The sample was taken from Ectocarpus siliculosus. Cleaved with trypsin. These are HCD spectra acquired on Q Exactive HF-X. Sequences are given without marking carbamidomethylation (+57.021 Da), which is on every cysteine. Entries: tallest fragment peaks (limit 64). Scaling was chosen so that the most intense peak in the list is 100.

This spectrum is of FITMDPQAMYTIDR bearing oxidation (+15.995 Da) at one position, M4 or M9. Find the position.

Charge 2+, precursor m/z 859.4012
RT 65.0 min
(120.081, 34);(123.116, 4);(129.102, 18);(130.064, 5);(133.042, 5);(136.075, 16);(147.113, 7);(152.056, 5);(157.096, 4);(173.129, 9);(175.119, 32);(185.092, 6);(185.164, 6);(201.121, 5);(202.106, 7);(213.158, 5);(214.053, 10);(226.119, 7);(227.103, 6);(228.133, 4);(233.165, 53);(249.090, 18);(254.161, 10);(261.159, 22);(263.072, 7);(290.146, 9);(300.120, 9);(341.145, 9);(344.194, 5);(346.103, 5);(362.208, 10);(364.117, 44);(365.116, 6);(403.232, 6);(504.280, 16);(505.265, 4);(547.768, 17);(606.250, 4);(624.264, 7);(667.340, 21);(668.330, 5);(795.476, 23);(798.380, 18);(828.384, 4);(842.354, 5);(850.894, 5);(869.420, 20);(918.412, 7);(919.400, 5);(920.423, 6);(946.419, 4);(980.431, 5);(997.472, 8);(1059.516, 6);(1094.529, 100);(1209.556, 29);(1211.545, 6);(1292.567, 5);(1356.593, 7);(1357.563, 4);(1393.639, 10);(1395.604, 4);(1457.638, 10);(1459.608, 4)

M4 is the site: FITM(ox)DPQAMYTIDR. The evidence from y7 at 869.420, y9 at 1094.529 and y10 at 1209.556 fits M4 and not M9.

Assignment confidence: confident, 99%
Assignments: y1 = 175.12, y2 = 290.15, y3 = 403.23, y4 = 504.28, y5 = 667.34, y6 = 798.38, y7 = 869.42, y8 = 997.47, y9 = 1094.53, y9++ = 547.77, y10 = 1209.56, y11 = 1356.59, y12 = 1457.64, b2 = 261.16, b3 = 362.21, b5 = 624.26, b8 = 920.42, y12-CH4SO = 1393.64, b3-H2O = 344.19, a2 = 233.17, prec-NH3++ = 850.89, PQ internal = 226.12, TM(ox) internal = 249.09, M(ox)D internal = 263.07, DPQ internal = 341.15, TM(ox)D internal = 364.12, imm. F = 120.08, imm. Y = 136.08